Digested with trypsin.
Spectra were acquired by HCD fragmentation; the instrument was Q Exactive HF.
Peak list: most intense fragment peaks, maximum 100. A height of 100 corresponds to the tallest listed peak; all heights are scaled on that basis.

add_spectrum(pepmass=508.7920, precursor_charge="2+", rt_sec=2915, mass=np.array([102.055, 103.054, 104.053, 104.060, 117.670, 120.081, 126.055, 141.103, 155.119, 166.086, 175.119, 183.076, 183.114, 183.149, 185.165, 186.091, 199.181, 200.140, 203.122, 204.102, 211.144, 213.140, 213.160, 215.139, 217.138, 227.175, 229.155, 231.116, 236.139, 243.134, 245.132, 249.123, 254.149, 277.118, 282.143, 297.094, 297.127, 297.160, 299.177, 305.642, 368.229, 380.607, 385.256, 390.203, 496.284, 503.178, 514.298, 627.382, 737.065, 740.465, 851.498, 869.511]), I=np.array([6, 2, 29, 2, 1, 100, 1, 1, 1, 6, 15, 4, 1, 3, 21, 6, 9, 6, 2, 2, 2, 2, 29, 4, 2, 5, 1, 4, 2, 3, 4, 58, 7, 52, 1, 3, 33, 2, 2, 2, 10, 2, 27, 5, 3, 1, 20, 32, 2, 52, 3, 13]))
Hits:
1. FELLEPLR - 99%
PTMs: none | Elemental formula: C48H77N11O13 | Calculated monoisotopic mass: 1015.5702 Da | Matched intensity: 70% | Bond coverage: 6 of 7
What each peak is:
mz,ion
175.119,y1+
385.256,y3+
514.298,y4+
627.382,y5+
740.465,y6+
869.511,y7+
277.118,b2+
390.203,b3+
368.229,y3-NH3+
496.284,y4-H2O+
851.498,y7-H2O+
249.123,a2+
183.149,int PL-CO
199.181,int LL-CO
211.144,int PL
215.139,int EL-CO
227.175,int LL
243.134,int EL
102.055,Imm-E
120.081,Imm-F